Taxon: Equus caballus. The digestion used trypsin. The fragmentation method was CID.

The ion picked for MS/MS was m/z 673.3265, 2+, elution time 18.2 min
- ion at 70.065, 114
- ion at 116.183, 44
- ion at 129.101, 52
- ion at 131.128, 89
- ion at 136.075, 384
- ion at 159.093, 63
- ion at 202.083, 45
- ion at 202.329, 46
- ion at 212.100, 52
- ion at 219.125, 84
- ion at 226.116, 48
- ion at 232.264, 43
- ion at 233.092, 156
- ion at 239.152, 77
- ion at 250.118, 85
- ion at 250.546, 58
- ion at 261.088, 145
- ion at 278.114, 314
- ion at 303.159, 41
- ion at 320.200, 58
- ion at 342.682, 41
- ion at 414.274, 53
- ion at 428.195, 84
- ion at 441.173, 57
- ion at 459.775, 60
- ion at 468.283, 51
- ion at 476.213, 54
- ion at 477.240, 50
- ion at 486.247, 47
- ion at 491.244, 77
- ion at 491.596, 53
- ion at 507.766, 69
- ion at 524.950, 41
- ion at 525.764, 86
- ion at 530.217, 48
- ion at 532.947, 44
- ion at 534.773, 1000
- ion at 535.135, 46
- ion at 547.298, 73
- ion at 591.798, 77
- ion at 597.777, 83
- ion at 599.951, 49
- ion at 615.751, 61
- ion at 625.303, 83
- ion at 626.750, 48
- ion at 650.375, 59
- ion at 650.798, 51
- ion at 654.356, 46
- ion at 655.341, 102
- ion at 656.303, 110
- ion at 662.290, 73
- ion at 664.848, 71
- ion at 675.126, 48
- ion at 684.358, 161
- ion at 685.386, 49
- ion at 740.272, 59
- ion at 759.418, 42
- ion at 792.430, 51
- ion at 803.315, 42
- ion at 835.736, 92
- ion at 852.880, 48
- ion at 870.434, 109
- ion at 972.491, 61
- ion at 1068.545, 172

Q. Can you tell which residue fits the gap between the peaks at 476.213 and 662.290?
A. Difference 186.077, in line with tryptophan (W) (residue mass 186.079).

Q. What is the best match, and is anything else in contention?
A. YNPTWHCIVGR (0.99)

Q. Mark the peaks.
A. 70.065 is Imm-P | 136.075 is Imm-Y | 159.093 is Imm-W | 250.118 is a2+ | 261.088 is b2-NH3+ | 278.114 is b2+ | 342.682 is y6++ | 476.213 is b4+ | 477.240 is y8-H2O++ | 486.247 is y8++ | 525.764 is y9-H2O++ | 534.773 is y9++ | 547.298 is y5+ | 591.798 is y10++ | 662.290 is b5+ | 684.358 is y6+ | 870.434 is y7+ | 1068.545 is y9+

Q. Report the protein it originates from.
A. Dynein light chain LC8-type 2 (DYNLL2, A0A3Q2GTG5), residues 200 to 210.

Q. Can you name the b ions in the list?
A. b2, b4 and b5.

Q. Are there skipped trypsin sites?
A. Zero.